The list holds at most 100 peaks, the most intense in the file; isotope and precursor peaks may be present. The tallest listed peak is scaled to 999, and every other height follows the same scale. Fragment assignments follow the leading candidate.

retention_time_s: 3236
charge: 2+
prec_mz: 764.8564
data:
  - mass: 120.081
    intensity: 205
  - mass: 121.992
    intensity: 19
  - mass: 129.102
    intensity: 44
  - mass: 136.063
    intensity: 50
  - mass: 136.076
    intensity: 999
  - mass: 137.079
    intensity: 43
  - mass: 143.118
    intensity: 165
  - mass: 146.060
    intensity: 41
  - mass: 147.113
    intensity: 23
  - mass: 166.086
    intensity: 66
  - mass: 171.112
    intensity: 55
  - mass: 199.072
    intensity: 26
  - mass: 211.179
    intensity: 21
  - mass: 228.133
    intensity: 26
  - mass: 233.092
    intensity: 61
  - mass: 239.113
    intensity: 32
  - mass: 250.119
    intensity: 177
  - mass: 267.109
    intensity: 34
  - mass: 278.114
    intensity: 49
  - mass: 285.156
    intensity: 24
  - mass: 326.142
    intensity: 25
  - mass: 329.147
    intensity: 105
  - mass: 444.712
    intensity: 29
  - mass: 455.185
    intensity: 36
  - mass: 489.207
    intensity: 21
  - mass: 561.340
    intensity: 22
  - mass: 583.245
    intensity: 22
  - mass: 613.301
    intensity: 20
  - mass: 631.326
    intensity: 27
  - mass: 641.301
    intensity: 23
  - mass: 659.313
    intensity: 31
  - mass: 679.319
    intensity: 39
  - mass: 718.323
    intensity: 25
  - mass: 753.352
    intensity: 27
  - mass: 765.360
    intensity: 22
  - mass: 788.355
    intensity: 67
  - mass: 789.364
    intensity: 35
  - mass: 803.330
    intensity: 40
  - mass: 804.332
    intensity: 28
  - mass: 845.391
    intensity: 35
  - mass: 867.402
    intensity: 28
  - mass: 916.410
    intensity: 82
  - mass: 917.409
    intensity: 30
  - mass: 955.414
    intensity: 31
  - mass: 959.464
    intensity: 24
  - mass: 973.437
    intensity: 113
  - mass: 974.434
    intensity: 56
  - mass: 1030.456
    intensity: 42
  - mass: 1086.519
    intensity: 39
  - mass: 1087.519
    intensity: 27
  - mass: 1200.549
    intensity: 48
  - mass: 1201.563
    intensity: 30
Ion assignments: 166.086 y1 +F | 329.147 y2 +Y | 613.301 y5 +GIN | 171.112 b2 +GL | 659.313 b6 | 788.355 b7 +E | 845.391 b8 +G | 916.410 b9 +A | 973.437 b10 +G | 1086.519 b11 +I | 1200.549 b12 +N | 641.301 b6-H2O | 955.414 b10-H2O | 143.118 a2 | 228.133 int(IN) | 239.113 int(TH) | 250.119 int(NY-CO) | 267.109 int(HE) | 278.114 int(NY) | 285.156 int(GIN) | 326.142 int(STH) | 455.185 int(STHE) | 489.207 int(YSTH) | 120.081 imm F | 136.076 imm Y | 137.079 imm Y M+1 | 789.364 b7 M+1 | 917.409 b9 M+1 | 974.434 b10 M+1 | 1087.519 b11 M+1
Sequences that fit: {"GLYSTHEGAGINYF": "99%"}
PTMs: none
Formula: C70H97N17O22
Calculated mass: 1527.6994 Da
Precursor mass error: -0.8 ppm
Protein: Uncharacterized protein (FOB60_004631, A0A8X7NKM2)
Protein positions: 38-51
Species: Candida parapsilosis
Observed mass: 1527.698 Da
Peptide ends: one end was not made by the enzyme
Order taken from the database: G1-L2, Y3-H6

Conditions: The peptides come from proteins digested with trypsin. Instrument: Q Exactive HF.